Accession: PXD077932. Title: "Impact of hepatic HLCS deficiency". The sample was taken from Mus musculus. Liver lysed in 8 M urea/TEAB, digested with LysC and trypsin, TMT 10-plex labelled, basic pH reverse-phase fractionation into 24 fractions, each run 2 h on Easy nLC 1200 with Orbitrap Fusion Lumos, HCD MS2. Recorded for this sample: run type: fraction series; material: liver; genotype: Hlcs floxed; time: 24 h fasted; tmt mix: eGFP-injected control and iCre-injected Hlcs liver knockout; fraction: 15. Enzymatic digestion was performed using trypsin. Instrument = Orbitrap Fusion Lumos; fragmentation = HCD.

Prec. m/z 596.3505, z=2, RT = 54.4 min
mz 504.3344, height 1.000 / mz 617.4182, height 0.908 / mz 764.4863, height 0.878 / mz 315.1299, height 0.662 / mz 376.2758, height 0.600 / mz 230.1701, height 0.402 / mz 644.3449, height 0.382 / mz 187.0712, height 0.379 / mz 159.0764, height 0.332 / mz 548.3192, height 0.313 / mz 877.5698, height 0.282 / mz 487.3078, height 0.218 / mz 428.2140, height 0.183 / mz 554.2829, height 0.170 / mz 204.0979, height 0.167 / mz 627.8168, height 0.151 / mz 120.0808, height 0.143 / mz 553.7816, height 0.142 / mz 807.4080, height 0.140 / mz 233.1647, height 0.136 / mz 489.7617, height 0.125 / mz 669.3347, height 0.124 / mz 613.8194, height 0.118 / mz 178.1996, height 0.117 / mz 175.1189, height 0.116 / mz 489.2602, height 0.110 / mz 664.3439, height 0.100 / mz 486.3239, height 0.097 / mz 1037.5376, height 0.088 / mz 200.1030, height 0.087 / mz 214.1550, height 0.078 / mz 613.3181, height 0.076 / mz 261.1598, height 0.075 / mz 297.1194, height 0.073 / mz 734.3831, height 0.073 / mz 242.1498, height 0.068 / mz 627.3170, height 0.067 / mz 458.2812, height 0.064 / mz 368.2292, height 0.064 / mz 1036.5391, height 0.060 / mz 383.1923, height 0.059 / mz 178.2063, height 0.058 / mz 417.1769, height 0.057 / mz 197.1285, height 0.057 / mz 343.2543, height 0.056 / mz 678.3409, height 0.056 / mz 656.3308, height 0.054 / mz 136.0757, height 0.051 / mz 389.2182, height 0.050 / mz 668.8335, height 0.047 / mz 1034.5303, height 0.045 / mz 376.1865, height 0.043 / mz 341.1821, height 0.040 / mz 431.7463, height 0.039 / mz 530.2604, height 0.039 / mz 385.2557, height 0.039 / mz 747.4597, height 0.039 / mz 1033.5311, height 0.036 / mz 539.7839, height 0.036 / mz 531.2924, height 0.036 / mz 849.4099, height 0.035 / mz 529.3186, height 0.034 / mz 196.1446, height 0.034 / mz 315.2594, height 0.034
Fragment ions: 376.28 is y1, 504.33 is y2, 617.42 is y3, 764.49 is y4, 877.57 is y5, 187.07 is b2, 315.13 is b3, 428.21 is b4, 486.32 is y2-H2O, 487.31 is y2-NH3, 747.46 is y4-NH3, 297.12 is b3-H2O, 159.08 is a2, 200.10 is internal-AQ, 214.16 is internal-QL-CO, 233.16 is internal-LF-CO, 242.15 is internal-QL, 261.16 is internal-LF, 389.22 is internal-QLF, 120.08 is F immonium, 230.17 is whole tag
Proposed peptides:
#1 DAQLFIQK(+229.16) - 99%
Modifications: a TMT 6/10/11-plex tag on K8
Molecular formula: C52[13C]4H91N12[15N]O15
Precursor error: +0.2 ppm
Backbone bonds with an ion: 6 of 7
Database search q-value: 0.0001
Measured neutral mass: 1190.686 Da
Residues whose order the peaks leave open: D1-A2